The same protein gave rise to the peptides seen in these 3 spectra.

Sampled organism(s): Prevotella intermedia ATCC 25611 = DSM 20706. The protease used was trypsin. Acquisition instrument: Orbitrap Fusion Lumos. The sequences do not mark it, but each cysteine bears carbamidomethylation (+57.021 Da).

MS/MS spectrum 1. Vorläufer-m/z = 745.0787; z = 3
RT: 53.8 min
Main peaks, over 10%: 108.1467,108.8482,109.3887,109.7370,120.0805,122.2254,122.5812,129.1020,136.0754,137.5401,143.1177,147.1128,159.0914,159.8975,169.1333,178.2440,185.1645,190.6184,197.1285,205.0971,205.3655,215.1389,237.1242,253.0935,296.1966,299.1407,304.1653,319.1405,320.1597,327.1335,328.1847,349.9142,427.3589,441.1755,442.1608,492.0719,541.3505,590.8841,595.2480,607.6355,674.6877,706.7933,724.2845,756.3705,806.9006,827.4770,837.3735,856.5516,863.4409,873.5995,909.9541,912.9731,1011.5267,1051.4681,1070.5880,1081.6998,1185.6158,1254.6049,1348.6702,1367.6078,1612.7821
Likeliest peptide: VLPVVITYYN(deam)DKSFSFVIK
Match confidence: high
Fragment assignments:
| m/z | ion |
|---|---|
| 120.0805 | immonium F |
| 129.1020 | y1-H2O |
| 136.0754 | immonium Y |
| 147.1128 | y1 |
| 185.1645 | a2 |
| 296.1966 | int. PVV |
| 442.1608 | int. YYN(deam) |
| 756.3705 | y12²⁺ |
| 806.9006 | y13²⁺ |
| 827.4770 | y7 |
| 863.4409 | y14²⁺ |
| 912.9731 | y15²⁺ |
| 1070.5880 | y9 |
| 1185.6158 | y10 |
| 1348.6702 | y11 |
| 1612.7821 | y13 |

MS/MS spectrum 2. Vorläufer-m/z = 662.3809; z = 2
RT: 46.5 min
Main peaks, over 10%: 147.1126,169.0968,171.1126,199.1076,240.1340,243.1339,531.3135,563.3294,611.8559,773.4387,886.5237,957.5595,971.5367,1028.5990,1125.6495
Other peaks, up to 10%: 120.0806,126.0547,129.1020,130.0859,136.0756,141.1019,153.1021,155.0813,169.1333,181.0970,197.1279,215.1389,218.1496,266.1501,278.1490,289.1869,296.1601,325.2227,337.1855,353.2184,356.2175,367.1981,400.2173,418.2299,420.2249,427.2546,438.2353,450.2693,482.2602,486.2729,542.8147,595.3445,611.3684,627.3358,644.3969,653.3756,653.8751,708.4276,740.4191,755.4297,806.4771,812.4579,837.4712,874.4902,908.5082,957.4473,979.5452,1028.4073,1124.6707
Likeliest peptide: TPPAAIQ(deam)LLEAAK
Match confidence: high
Fragment assignments:
| m/z | ion |
|---|---|
| 129.1020 | y1-H2O |
| 130.0859 | y1-NH3 |
| 141.1019 | int. PA-CO |
| 147.1126 | y1 |
| 169.0968 | int. PA |
| 171.1126 | a2 |
| 181.0970 | b2-H2O |
| 199.1076 | b2 |
| 215.1389 | int. IQ(deam)-CO |
| 218.1496 | y2 |
| 240.1340 | int. PAA |
| 243.1339 | int. IQ(deam) |
| 266.1501 | int. PPA |
| 278.1490 | b3-H2O |
| 289.1869 | y3 |
| 296.1601 | b3 |
| 337.1855 | int. PPAA |
| 353.2184 | int. PAAI |
| 356.2175 | int. IQ(deam)L |
| 367.1981 | b4 |
| 400.2173 | y4-H2O |
| 418.2299 | y4 |
| 420.2249 | b5-H2O |
| 427.2546 | int. AIQ(deam)L |
| 438.2353 | b5 |
| 450.2693 | int. PPAAI |
| 482.2602 | int. PAAIQ(deam) |
| 531.3135 | y5 |
| 563.3294 | y11²⁺ |
| 595.3445 | int. PAAIQ(deam)L |
| 611.8559 | y12²⁺ |
| 644.3969 | y6 |
| 653.3756 | prec-H2O²⁺ |
| 653.8751 | prec-H2O²⁺ 13C |
| 755.4297 | y7-H2O |
| 773.4387 | y7 |
| 886.5237 | y8 |
| 957.5595 | y9 |
| 1028.5990 | y10 |
| 1125.6495 | y11 |

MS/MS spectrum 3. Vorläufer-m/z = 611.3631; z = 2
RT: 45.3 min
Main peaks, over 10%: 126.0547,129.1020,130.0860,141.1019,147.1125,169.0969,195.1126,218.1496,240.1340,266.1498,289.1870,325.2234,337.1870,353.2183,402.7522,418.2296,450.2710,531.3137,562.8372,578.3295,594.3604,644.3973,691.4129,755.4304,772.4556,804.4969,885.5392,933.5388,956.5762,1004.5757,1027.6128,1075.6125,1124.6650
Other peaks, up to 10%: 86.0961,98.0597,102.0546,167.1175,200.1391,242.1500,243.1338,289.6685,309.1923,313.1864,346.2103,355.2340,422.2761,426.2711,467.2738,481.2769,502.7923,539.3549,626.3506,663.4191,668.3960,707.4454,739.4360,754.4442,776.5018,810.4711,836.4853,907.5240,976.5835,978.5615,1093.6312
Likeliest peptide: PPAAIQLLEAAK
Match confidence: high
Fragment assignments:
| m/z | ion |
|---|---|
| 86.0961 | immonium L/I |
| 102.0546 | immonium E |
| 129.1020 | y1-H2O |
| 130.0860 | y1-NH3 |
| 141.1019 | int. PA-CO |
| 147.1125 | y1 |
| 167.1175 | a2 |
| 169.0969 | int. PA |
| 195.1126 | b2 |
| 200.1391 | y2-H2O |
| 218.1496 | y2 |
| 240.1340 | int. PAA |
| 242.1500 | int. IQ |
| 243.1338 | int. LE |
| 266.1498 | b3 |
| 289.1870 | y3 |
| 309.1923 | a4 |
| 313.1864 | int. AIQ |
| 337.1870 | b4 |
| 353.2183 | int. PAAI |
| 355.2340 | int. IQL |
| 418.2296 | y4 |
| 422.2761 | a5 |
| 426.2711 | int. AIQL |
| 450.2710 | b5 |
| 481.2769 | int. PAAIQ |
| 531.3137 | y5 |
| 562.8372 | y11²⁺ |
| 578.3295 | b6 |
| 594.3604 | int. PAAIQL |
| 644.3973 | y6 |
| 663.4191 | a7 |
| 691.4129 | b7 |
| 754.4442 | y7-H2O |
| 755.4304 | y7-NH3 |
| 772.4556 | y7 |
| 776.5018 | a8 |
| 804.4969 | b8 |
| 885.5392 | y8 |
| 933.5388 | b9 |
| 956.5762 | y9 |
| 976.5835 | a10 |
| 1004.5757 | b10 |
| 1027.6128 | y10 |
| 1075.6125 | b11 |
| 1124.6650 | y11 |

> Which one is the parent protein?
Large ribosomal subunit protein uL11 (rplK, A0A0H5B2V0).

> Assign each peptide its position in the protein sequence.
VLPVVITYYNDKSFSFVIK (53-71), TPPAAIQLLEAAK (72-84), PPAAIQLLEAAK (73-84).

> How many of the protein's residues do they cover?
32 of 146 residues (22%).